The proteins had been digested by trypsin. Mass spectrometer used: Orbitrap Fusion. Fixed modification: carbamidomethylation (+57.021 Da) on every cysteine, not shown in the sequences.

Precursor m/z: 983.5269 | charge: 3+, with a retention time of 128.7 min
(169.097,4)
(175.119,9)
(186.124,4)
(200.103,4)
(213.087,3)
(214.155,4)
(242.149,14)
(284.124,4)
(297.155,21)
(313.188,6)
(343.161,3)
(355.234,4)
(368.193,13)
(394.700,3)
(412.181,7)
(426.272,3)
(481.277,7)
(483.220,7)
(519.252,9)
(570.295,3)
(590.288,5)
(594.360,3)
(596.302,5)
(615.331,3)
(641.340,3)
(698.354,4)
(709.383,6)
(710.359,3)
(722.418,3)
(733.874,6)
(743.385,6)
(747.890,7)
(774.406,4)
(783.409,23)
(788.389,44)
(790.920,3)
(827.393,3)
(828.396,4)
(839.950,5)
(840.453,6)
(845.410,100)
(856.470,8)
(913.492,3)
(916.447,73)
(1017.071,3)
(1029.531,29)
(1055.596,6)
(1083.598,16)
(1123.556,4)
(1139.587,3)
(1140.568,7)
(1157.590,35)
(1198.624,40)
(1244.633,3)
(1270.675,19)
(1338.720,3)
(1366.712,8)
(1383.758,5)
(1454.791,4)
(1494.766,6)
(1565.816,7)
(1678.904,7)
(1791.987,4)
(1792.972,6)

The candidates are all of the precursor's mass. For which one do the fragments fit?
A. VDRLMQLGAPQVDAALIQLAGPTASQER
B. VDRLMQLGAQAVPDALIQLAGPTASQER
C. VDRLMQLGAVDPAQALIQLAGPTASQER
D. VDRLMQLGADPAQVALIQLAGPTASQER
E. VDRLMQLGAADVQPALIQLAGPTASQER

(C)
Matched b and y ion counts: 24 for A, 24 for B, 27 for C, 25 for D and 25 for E.

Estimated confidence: 99%
Ions assigned: 169.10 [int(PA)], 175.12 [y1], 200.10 [int(AQ)], 213.09 [int(DP)], 214.16 [int(QL-CO)], 242.15 [int(QL)], 284.12 [int(DPA)], 297.16 [int(PAQ)], 313.19 [int(QAL)], 343.16 [int(GAVD)], 355.23 [int(LIQ)], 368.19 [int(PAQA)], 394.70 [y7++], 412.18 [int(DPAQ)], 426.27 [int(QALI)], 481.28 [int(PAQAL)], 519.25 [y4], 570.30 [y11-H2O++], 590.29 [y5], 594.36 [int(PAQALI)], 615.33 [b5], 743.39 [b6], 747.89 [b14++], 774.41 [b15-H2O++], 783.41 [b15++], 788.39 [y7], 827.39 [y8-H2O], 828.40 [y8-H2O isotope], 839.95 [b16++], 840.45 [b16++ isotope], 845.41 [y8], 856.47 [b7], 913.49 [b8], 916.45 [y9], 1017.07 [b19++], 1029.53 [y10], 1055.60 [a10], 1083.60 [b10], 1139.59 [y11-H2O], 1140.57 [y11-NH3], 1157.59 [y11], 1198.62 [b11], 1270.68 [y12], 1338.72 [a13], 1366.71 [b13], 1383.76 [y13], 1454.79 [y14], 1494.77 [b14], 1565.82 [b15], 1678.90 [b16], 1791.99 [b17]